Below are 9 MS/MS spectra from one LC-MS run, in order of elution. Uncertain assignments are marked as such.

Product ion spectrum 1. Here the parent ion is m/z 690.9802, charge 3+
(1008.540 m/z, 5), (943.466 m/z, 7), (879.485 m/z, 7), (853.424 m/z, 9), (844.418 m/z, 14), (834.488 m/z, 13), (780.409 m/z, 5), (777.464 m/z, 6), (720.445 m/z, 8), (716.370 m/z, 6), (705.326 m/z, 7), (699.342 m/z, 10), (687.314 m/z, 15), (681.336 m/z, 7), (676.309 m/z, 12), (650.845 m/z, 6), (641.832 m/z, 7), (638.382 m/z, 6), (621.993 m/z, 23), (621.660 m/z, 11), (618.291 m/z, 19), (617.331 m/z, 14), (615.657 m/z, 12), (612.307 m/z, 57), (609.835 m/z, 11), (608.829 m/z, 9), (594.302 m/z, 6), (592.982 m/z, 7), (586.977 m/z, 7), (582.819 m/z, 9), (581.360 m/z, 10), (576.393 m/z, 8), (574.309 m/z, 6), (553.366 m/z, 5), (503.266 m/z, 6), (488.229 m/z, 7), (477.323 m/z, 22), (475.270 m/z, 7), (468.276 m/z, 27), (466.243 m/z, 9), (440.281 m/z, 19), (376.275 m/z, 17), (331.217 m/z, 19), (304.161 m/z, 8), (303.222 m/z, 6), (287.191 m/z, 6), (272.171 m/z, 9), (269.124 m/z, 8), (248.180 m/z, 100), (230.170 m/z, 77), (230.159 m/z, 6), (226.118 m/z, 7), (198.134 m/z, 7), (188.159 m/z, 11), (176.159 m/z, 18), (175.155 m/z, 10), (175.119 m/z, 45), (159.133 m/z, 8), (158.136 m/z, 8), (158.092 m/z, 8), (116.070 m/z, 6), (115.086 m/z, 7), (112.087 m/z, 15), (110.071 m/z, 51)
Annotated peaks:
* 175.119 = y1 +R
* 304.161 = y2 +E
* 676.309 = y6
* 331.217 = b1 +[+229.1629]-T
* 468.276 = b2 +H
* 581.360 = b3 +L
* 638.382 = b4 +G
* 158.092 = y1-17
* 612.307 = y6-64
* 699.342 = y7-64
* 303.222 = a1
* 440.281 = a2
* 553.366 = a3
* 226.118 = PGA internal
* 110.071 = immonium H
* 112.087 = immonium R-17
* 230.170 = intact tag
First choice: [+229.1629]-THLGT[+79.9663]GM[+15.9949]ERSPGAM[+15.9949]ER (toss-up, 45%); alternatively [+229.1629]-THLGTGM[+15.9949]ERS[+79.9663]PGAM[+15.9949]ER (toss-up, 45%)
These differ only in where the modification sits.
Precursor neutral mass: 2069.919 Da

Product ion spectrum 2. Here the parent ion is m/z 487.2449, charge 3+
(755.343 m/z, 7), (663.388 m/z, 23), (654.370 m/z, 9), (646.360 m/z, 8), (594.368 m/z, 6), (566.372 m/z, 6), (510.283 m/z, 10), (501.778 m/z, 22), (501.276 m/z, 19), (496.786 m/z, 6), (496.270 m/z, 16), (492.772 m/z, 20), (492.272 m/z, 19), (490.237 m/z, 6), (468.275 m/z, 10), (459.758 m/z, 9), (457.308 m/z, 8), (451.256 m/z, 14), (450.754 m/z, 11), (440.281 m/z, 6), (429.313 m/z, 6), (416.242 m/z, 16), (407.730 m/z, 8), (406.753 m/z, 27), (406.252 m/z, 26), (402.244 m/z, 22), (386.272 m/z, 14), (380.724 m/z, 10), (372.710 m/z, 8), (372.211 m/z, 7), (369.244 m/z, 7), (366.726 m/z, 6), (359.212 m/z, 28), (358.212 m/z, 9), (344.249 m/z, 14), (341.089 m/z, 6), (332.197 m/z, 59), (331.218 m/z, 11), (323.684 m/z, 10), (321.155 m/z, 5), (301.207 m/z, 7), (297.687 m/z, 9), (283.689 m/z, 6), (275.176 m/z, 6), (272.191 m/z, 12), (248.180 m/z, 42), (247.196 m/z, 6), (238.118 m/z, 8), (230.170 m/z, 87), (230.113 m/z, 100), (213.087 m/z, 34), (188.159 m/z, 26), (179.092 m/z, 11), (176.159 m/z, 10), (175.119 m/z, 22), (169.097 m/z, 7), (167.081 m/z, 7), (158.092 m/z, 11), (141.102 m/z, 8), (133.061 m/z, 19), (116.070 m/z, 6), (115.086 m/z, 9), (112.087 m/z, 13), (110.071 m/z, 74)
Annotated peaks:
* 386.272 = b1 +[+229.1629]-R
* 457.308 = b2 +A
* 594.368 = b3 +H
* 297.687 = b3(2+)
* 440.281 = b2-17
* 663.388 = b4-98
* 332.197 = b4-98(2+)
* 429.313 = a2
* 566.372 = a3
* 110.071 = immonium H
* 112.087 = immonium R-17
* 230.170 = intact tag
First choice: [+229.1629]-RAHS[+79.9663]C[+57.0215]YK[+229.1629] (toss-up, 55%); alternatively [+229.1629]-RAHSC[+57.0215]Y[+79.9663]K[+229.1629] (long shot, 5%)
These differ only in where the modification sits.
Precursor neutral mass: 1458.713 Da

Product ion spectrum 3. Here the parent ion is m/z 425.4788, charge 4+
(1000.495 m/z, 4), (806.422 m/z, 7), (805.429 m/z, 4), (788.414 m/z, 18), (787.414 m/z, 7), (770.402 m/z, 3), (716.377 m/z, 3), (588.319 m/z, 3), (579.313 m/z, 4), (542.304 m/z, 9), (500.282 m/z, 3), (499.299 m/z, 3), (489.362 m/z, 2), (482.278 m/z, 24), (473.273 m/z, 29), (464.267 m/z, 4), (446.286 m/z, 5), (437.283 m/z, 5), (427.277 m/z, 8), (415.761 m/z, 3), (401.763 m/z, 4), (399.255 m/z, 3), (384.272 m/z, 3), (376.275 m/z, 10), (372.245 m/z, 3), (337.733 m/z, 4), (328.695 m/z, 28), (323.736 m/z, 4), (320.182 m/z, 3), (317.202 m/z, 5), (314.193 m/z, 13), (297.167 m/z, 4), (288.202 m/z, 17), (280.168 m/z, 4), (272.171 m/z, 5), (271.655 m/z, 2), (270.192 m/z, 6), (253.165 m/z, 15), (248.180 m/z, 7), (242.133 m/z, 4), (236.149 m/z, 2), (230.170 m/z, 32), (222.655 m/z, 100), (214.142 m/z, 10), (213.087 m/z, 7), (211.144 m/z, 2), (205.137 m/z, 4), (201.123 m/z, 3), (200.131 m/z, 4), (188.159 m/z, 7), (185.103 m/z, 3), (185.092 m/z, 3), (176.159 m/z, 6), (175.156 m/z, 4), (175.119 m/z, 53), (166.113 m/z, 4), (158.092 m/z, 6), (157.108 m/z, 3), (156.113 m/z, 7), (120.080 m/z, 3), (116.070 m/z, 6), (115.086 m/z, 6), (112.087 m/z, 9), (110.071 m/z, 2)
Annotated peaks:
* 175.119 = y1 +R
* 166.113 = y2(2+) +R
* 222.655 = y3(2+) +L
* 280.168 = y4(2+) +D
* 328.695 = y5(2+) +P
* 317.202 = b1 +[+229.1629]-S
* 337.733 = b2(2+) +K[+229.1629]
* 157.108 = y1-18
* 158.092 = y1-17
* 314.193 = y2-17
* 427.277 = y3-17
* 214.142 = y3-17(2+)
* 542.304 = y4-17
* 271.655 = y4-17(2+)
* 320.182 = y5-17(2+)
* 372.245 = b3-98(2+)
* 415.761 = b4-98(2+)
* 473.273 = b5-98(2+)
* 579.313 = b7-98(2+)
* 185.092 = DP-28 internal
* 213.087 = DP internal
* 270.192 = LR internal
* 112.087 = immonium R-17
* 230.170 = intact tag
First choice: [+229.1629]-SK[+229.1629]S[+79.9663]SDPDLRR (likely, 75%); alternatively [+229.1629]-SK[+229.1629]SS[+79.9663]DPDLRR (long shot, 25%)
These differ only in where the modification sits.
Precursor neutral mass: 1697.886 Da

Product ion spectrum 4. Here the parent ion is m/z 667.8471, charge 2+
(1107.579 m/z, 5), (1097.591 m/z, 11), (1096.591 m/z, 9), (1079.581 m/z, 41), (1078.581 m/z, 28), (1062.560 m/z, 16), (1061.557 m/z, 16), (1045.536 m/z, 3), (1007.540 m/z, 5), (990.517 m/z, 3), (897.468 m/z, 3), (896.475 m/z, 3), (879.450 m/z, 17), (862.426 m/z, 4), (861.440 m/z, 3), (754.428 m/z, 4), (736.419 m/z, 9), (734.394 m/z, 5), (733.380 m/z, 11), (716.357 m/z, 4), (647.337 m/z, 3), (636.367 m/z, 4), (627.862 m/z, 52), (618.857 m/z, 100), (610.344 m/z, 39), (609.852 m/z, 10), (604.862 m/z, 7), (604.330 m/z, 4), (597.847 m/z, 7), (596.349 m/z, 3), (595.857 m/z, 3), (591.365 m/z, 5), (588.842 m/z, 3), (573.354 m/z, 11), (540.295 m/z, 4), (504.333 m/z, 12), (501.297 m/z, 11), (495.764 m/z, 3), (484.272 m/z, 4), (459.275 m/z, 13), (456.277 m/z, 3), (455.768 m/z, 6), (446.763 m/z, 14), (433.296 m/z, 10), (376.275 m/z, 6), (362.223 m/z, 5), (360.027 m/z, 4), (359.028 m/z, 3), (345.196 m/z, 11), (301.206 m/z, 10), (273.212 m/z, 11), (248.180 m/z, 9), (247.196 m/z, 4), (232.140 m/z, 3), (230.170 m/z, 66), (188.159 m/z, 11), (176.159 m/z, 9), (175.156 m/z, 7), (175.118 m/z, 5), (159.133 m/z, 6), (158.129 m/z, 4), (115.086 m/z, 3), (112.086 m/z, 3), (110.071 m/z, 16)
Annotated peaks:
* 376.275 = y1 +K[+229.1629]
* 433.296 = y2 +G
* 504.333 = y3 +A
* 345.196 = b1 +[+229.1629]-D
* 501.297 = b2 +R
* 573.354 = y4-98
* 736.419 = y5-98
* 446.763 = y6-98(2+)
* 484.272 = b2-17
* 647.337 = b3-17
* 733.380 = b4-98
* 861.440 = b6-98
* 636.367 = a3
* 618.857 = parent-98(2+)
* 112.086 = immonium R-17
* 230.170 = intact tag
First choice: [+229.1629]-DRYS[+79.9663]AGK[+229.1629] (near certain, 99%)
Formula: C49[13C]8H94N13[15N]2O19P | Explained intensity: 38% | Bonds covered: 5 of 6 | Precursor neutral mass: 1333.680 Da

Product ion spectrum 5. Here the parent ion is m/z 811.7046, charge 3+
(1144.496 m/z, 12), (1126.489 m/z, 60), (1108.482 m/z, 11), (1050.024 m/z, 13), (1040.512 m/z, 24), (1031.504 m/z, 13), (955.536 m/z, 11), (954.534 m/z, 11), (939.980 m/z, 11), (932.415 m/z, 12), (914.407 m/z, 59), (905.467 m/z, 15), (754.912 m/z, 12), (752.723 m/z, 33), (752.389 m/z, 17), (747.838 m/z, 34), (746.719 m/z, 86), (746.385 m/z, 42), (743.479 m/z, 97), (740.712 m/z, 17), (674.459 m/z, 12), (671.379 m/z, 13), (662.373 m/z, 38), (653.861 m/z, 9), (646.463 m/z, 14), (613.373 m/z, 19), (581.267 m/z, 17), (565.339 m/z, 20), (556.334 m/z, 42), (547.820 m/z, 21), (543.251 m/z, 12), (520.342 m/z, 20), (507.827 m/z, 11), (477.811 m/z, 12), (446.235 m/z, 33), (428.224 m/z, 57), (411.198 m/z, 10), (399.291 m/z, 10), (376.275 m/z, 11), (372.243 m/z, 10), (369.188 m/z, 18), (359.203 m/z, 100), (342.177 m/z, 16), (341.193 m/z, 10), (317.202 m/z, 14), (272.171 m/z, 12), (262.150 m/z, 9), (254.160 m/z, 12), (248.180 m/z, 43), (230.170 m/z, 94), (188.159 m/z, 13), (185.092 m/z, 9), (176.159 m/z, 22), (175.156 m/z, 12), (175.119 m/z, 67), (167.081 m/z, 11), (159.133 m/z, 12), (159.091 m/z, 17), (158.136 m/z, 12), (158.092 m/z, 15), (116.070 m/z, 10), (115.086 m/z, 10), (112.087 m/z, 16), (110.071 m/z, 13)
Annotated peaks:
* 175.119 = y1 +R
* 262.150 = y2 +S
* 359.203 = y3 +P
* 317.202 = b1 +[+229.1629]-S
* 674.459 = b2 +K[+229.1629]
* 158.092 = y1-17
* 341.193 = y3-18
* 342.177 = y3-17
* 428.224 = y4-98
* 543.251 = y5-98
* 914.407 = y8-98
* 1126.489 = y10-98
* 747.838 = y13-98(2+)
* 743.479 = b3-98
* 372.243 = b3-98(2+)
* 556.334 = b6-98(2+)
* 662.373 = b8-98(2+)
* 754.912 = b10-98(2+)
* 905.467 = b12-98(2+)
* 646.463 = a2
* 167.081 = PS-18 internal
* 185.092 = PS internal
* 254.160 = PR internal
* 369.188 = PRD internal
* 581.267 = PRDPD internal
* 112.087 = immonium R-17
* 159.091 = immonium W
* 230.170 = intact tag
First choice: [+229.1629]-SK[+229.1629]S[+79.9663]PRDPDANWDS[+79.9663]PSR (near certain, 99%)
Formula: C91[13C]8H157N27[15N]2O38P2 | Explained intensity: 57% | Bonds covered: 5 of 15 | Precursor neutral mass: 2432.092 Da

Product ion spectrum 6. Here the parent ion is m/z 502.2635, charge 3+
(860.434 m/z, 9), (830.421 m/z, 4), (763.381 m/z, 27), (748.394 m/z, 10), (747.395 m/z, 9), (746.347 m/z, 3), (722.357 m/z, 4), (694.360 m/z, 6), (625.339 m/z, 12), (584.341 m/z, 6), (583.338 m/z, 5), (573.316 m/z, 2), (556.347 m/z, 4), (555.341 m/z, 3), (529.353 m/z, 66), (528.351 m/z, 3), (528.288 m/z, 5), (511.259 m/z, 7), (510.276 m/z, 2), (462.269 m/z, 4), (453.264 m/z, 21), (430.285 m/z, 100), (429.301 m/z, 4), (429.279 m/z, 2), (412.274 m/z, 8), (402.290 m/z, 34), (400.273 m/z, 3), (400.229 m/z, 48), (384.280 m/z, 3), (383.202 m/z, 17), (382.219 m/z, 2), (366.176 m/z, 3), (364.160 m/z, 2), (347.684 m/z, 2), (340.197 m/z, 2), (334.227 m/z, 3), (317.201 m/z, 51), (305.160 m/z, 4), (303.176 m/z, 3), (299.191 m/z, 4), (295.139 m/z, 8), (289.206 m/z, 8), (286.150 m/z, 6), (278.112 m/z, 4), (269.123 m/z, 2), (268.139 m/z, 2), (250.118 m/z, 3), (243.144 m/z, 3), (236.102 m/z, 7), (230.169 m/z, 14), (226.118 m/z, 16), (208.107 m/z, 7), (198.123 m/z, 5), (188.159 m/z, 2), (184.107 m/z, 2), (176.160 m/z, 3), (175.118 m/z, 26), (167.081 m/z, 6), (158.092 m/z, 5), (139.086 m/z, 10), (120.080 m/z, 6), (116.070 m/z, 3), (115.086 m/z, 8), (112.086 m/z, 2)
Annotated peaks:
* 175.118 = y1 +R
* 303.176 = y2 +Q
* 400.229 = y3 +P
* 528.288 = y4 +Q
* 625.339 = y5 +P
* 317.201 = b1 +[+229.1629]-S
* 430.285 = b2 +I
* 529.353 = b3 +V
* 158.092 = y1-17
* 286.150 = y2-17
* 382.219 = y3-18
* 383.202 = y3-17
* 510.276 = y4-18
* 511.259 = y4-17
* 694.360 = y6-98
* 347.684 = y6-98(2+)
* 412.274 = b2-18
* 289.206 = a1
* 402.290 = a2
* 198.123 = PQ-28 internal
* 226.118 = PQ internal
* 112.086 = immonium R-17
* 230.169 = intact tag
First choice: [+229.1629]-SIVPSS[+79.9663]PQPQR (near certain, 98%)
Formula: C59[13C]4H107N17[15N]O22P | Explained intensity: 67% | Bonds covered: 8 of 10 | Precursor neutral mass: 1503.769 Da

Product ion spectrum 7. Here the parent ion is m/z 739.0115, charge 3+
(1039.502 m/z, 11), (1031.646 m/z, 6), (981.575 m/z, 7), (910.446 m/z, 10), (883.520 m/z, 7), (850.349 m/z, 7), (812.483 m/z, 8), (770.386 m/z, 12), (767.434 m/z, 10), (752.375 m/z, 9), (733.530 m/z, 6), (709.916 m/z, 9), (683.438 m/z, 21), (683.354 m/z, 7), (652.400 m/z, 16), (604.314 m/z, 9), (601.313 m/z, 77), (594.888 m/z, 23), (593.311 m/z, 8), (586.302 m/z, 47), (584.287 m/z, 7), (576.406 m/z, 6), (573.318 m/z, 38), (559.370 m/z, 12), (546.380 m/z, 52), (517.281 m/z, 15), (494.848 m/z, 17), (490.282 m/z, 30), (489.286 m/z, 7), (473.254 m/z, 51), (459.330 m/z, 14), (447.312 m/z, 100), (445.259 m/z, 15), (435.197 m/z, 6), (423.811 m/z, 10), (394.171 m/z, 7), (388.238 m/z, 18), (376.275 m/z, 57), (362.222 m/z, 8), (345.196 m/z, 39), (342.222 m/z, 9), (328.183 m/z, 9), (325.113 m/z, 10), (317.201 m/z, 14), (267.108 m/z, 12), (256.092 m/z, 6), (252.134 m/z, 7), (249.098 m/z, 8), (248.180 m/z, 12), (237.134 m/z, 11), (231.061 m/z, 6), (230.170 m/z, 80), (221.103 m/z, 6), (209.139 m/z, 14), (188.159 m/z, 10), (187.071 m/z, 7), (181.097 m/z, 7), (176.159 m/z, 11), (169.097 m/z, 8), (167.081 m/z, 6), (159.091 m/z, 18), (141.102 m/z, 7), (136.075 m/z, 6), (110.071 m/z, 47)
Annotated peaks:
* 376.275 = y1 +K[+229.1629]
* 447.312 = y2 +A
* 546.380 = y3 +V
* 683.438 = y4 +H
* 342.222 = y4(2+)
* 812.483 = y5 +E
* 883.520 = y6 +A
* 317.201 = b1 +[+229.1629]-S
* 388.238 = b2 +A
* 517.281 = b3 +E
* 586.302 = b4-98
* 683.354 = b5-98
* 770.386 = b6-98
* 850.349 = b6-18
* 489.286 = a3
* 435.197 = PAEH internal
* 110.071 = immonium H
* 159.091 = immonium W
* 230.170 = intact tag
First choice: [+229.1629]-SAES[+79.9663]PSWT[+79.9663]PAEHVAK[+229.1629] (likely, 70%); alternatively [+229.1629]-SAESPS[+79.9663]WT[+79.9663]PAEHVAK[+229.1629] (long shot, 20%); alternatively [+229.1629]-SAES[+79.9663]PS[+79.9663]WTPAEHVAK[+229.1629] (long shot, 5%)
These differ only in where the modification sits.
Precursor neutral mass: 2214.013 Da

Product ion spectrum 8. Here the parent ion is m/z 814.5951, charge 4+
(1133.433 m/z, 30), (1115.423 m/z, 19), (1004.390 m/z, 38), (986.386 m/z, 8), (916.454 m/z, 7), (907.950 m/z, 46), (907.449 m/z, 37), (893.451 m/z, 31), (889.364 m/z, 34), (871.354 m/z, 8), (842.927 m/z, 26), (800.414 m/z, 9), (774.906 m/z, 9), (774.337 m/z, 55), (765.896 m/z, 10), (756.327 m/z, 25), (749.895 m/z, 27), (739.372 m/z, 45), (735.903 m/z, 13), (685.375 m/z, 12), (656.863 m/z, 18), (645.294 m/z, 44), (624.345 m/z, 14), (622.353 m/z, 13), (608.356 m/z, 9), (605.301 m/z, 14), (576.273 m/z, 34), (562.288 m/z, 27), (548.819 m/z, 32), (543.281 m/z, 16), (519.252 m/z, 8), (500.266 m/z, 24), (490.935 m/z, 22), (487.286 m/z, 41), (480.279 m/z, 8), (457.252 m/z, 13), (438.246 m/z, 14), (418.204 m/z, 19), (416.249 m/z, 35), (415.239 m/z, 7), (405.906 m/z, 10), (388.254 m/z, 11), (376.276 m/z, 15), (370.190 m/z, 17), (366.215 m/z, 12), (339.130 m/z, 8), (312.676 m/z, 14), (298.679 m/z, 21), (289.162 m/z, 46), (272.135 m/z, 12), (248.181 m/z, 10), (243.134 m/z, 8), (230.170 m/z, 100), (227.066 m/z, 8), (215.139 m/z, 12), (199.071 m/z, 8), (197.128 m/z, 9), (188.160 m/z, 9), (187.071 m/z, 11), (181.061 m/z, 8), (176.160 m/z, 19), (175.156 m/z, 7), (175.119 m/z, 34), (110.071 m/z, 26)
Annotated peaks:
* 175.119 = y1 +R
* 289.162 = y2 +N
* 418.204 = y3 +E
* 519.252 = y4 +T
* 576.273 = y5 +G
* 416.249 = b1 +[+229.1629]-W
* 487.286 = b2 +A
* 624.345 = b3 +H
* 312.676 = b3(2+)
* 739.372 = b4 +D
* 370.190 = b4(2+)
* 548.819 = b5(2+) +K[+229.1629]
* 366.215 = b5(3+)
* 622.353 = b6(2+) +F
* 415.239 = b6(3+)
* 272.135 = y2-17
* 645.294 = y6-98
* 774.337 = y7-98
* 889.364 = y8-98
* 1004.390 = y9-98
* 1133.433 = y10-98
* 656.863 = b7-98(2+)
* 685.375 = b8-98(2+)
* 749.895 = b9-98(2+)
* 842.927 = b11-98(2+)
* 907.449 = b12-98(2+)
* 388.254 = a1
* 187.071 = GE internal
* 215.139 = EI-28 internal
* 243.134 = EI internal
* 110.071 = immonium H
* 230.170 = intact tag
* 907.950 = b12-98(2+) M+1
First choice: [+229.1629]-WAHDK[+229.1629]FS[+79.9663]GEEGEIEDDES[+79.9663]GTENR (near certain, 99%)
Formula: C125[13C]8H199N33[15N]2O56P2 | Explained intensity: 69% | Bonds covered: 11 of 22 | Precursor neutral mass: 3254.351 Da

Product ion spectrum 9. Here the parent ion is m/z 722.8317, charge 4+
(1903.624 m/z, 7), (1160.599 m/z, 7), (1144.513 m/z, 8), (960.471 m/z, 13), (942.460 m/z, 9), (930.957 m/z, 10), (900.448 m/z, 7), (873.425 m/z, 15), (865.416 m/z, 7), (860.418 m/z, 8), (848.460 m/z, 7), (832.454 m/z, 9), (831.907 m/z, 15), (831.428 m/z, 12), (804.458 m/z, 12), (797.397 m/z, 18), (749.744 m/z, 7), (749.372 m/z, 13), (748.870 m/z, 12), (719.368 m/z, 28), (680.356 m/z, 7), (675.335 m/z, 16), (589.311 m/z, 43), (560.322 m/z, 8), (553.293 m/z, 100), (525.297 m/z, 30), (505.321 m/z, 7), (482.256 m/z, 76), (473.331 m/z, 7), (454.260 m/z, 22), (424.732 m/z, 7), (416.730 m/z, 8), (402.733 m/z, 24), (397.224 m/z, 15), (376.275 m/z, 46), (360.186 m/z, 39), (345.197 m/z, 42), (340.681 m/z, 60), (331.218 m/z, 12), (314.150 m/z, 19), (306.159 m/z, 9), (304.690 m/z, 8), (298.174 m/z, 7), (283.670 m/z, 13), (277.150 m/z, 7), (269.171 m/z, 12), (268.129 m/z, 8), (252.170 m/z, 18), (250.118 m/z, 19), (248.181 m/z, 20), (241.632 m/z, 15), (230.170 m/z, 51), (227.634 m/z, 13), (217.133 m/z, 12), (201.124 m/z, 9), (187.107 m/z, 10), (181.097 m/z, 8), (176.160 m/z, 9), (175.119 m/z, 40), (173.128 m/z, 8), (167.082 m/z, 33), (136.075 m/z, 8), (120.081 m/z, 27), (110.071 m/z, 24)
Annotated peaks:
* 175.119 = y1 +R
* 331.218 = y2 +R
* 848.460 = y7
* 424.732 = y7(2+)
* 589.311 = y10(2+) +SLE
* 675.335 = y12(2+) +GD
* 748.870 = y13(2+) +F
* 797.397 = y14(2+) +P
* 345.197 = b1 +[+229.1629]-D
* 482.256 = b2 +H
* 241.632 = b2(2+)
* 553.293 = b3 +A
* 277.150 = b3(2+)
* 831.428 = y7-17
* 960.471 = y8-17
* 1160.599 = y10-17
* 831.907 = y15-98(2+)
* 930.957 = y17-98(2+)
* 719.368 = b5-98
* 360.186 = b5-98(2+)
* 832.454 = b6-98
* 416.730 = b6-98(2+)
* 454.260 = a2
* 525.297 = a3
* 173.128 = SL-28 internal
* 201.124 = SL internal
* 110.071 = immonium H
* 120.081 = immonium F
* 230.170 = intact tag
* 749.372 = y13(2+) M+1
First choice: [+229.1629]-DHAPS[+79.9663]IPTS[+79.9663]PFGDSLESSTELRR (very likely, 95%)
Formula: C114[13C]4H189N32[15N]O47P2 | Explained intensity: 60% | Bonds covered: 10 of 22 | Precursor neutral mass: 2887.298 Da

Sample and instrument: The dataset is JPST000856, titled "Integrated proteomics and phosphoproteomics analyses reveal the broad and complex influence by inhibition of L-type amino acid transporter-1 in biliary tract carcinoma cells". Material from Homo sapiens was analysed. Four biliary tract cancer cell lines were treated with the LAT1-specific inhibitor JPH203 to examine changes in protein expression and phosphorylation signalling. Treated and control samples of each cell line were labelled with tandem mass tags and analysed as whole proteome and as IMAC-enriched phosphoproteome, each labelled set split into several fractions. Sample details: strain: KKU-213; material: biliary tract cancer cells; extract: IMAC phosphopeptide enrichment. Digested with trypsin. Acquired on Q Exactive.